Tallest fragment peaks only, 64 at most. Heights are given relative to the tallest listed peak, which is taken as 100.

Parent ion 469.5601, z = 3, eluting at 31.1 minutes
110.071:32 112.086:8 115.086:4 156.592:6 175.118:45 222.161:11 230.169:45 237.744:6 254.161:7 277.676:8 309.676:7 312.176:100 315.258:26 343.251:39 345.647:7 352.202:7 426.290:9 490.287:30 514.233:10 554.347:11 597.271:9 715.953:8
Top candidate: (+229.16)-IM(+15.99)QQM(+15.99)SDHR (high, 99%)
PTMs: a TMT 6/10/11-plex tag on the N-terminus, oxidation on M2 and oxidation on M5 | Formula: C53[13C]4H96N17[15N]O19S2 | Precursor mass error: -4.3 ppm | Share of listed intensity explained: 85% | Cleavages seen: 5 of 8 | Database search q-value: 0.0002 | Stretches of unproven order: Q3-M5, S6-D7
Fragment assignments:
110.071 imm H
112.086 imm R-NH3
156.592 y2 2+
175.118 y1
230.169 intact tag
312.176 y2
315.258 a1
343.251 b1
426.290 b2-CH4SO
490.287 b2
514.233 y4
554.347 b3-CH4SO
597.271 y5-CH4SO

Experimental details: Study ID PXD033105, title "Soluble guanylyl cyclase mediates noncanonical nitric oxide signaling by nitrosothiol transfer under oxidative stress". The study covers Mus musculus and Rattus norvegicus. Digestion of the proteins employed trypsin. The measurements were made on Q Exactive HF.